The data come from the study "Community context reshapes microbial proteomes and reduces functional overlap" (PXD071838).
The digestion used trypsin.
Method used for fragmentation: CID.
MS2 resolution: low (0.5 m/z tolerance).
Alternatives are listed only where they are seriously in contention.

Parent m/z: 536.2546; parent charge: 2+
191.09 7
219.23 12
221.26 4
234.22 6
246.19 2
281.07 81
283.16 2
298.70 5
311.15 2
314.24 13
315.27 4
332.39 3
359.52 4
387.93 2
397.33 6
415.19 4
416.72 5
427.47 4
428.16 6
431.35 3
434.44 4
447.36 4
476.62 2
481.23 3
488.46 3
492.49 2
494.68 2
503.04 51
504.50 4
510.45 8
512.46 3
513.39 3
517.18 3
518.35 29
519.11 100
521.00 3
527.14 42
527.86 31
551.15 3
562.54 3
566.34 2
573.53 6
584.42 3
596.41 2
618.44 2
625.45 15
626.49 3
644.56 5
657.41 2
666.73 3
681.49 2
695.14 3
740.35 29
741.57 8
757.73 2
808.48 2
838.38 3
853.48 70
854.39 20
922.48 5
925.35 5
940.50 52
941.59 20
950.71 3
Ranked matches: {"MSLDDLYSK": "almost certain"}
Modifications: none
Chemical formula: C46H74N10O17S
Error: -0.7 ppm
Explained intensity: 43%
Bond coverage: 7 of 8
Protein: Translation initiation factor IF-2 (infB, A0A1M6CDV7)
Precursor neutral mass: 1070.495 Da
Stretches of unproven order: S8-K9
Fragment assignments:
191.09 7 a2
219.23 12 b2
221.26 4 unassigned
234.22 6 y2
246.19 2 unassigned
281.07 81 unassigned
283.16 2 unassigned
298.70 5 unassigned
311.15 2 unassigned
314.24 13 b3-H2O
315.27 4 unassigned
332.39 3 b3
359.52 4 unassigned
387.93 2 unassigned
397.33 6 y3
415.19 4 unassigned
416.72 5 unassigned
427.47 4 unassigned
428.16 6 unassigned
431.35 3 unassigned
434.44 4 unassigned
447.36 4 b4
476.62 2 unassigned
481.23 3 unassigned
488.46 3 unassigned
492.49 2 unassigned
494.68 2 unassigned
503.04 51 unassigned
504.50 4 unassigned
510.45 8 y4
512.46 3 unassigned
513.39 3 unassigned
517.18 3 unassigned
518.35 29 unassigned
519.11 100 unassigned
521.00 3 unassigned
527.14 42 precursor-H2O^2
527.86 31 unassigned
551.15 3 unassigned
562.54 3 unassigned
566.34 2 unassigned
573.53 6 unassigned
584.42 3 unassigned
596.41 2 unassigned
618.44 2 unassigned
625.45 15 y5
626.49 3 y5 isotope
644.56 5 unassigned
657.41 2 b6-H2O
666.73 3 unassigned
681.49 2 unassigned
695.14 3 unassigned
740.35 29 y6
741.57 8 unassigned
757.73 2 unassigned
808.48 2 unassigned
838.38 3 b7
853.48 70 y7
854.39 20 y7 isotope
922.48 5 y8-H2O
925.35 5 unassigned
940.50 52 y8
941.59 20 y8 isotope
950.71 3 unassigned